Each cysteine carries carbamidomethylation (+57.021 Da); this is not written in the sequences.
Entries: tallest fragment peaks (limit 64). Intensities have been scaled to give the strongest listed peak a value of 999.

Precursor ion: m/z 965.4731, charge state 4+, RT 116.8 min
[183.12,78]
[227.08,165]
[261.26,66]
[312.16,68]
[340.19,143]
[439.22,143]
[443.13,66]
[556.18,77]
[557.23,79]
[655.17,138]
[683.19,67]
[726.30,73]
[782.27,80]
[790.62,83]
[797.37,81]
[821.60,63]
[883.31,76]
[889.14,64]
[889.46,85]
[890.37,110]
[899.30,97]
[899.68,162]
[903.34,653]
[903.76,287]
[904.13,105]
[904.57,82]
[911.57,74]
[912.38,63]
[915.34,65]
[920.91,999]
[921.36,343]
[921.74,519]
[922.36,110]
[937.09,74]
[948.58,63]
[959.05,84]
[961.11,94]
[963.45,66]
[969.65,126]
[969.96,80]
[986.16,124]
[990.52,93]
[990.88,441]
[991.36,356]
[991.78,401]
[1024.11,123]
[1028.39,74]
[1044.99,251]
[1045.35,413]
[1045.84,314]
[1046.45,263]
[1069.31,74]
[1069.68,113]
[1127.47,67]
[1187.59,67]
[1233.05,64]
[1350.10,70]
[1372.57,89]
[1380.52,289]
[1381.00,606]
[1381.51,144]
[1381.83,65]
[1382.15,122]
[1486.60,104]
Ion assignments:
- 920.91: y(27)^3+
- 1381.00: y(27)^2+
- 990.88: y(29)^3+
- 1045.35: y(30)^3+
- 655.17: b(6)
- 961.11: precursor-18^4+
- 889.46: b(8)
- 782.27: y(7)
- 556.18: b(5)
- 1028.39: y(9)
- 726.30: b(7)
- 1127.47: y(10)
- 443.13: b(4)
- 821.60: y(16)^2+
Peptide matches:
1. DTPELVAYPLPQASSSYM(ox)HGGSPSGSVVM(ox)VSGLHQLK [fairly high, 90%]
Chemical formula: C168H264N44O56S2
Calculated mass: 3857.8604 Da
Share of listed intensity explained: 31%
Bond coverage: 10 of 36
Order not fixed by the main ion series: D1-E4, P9-L10, P11-G21, S22-V27, M29-V30, S31-K37

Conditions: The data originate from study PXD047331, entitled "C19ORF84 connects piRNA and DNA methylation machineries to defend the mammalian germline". This sample is of Mus musculus origin. The study examines how the piRNA pathway directs DNA methylation of young transposons in the male mouse germline, identifying C19ORF84 as a partner of SPOCD1 that links it to the de novo methylation machinery. Immunoprecipitation-mass spectrometry of tagged germline proteins was used to define interactors; this run is an HA-tagged DNMT3L pull-down. Protease used: trypsin. Spectra were recorded on Orbitrap Fusion Lumos using HCD fragmentation. Fragments were measured at unit resolution, so match them within 0.5 m/z.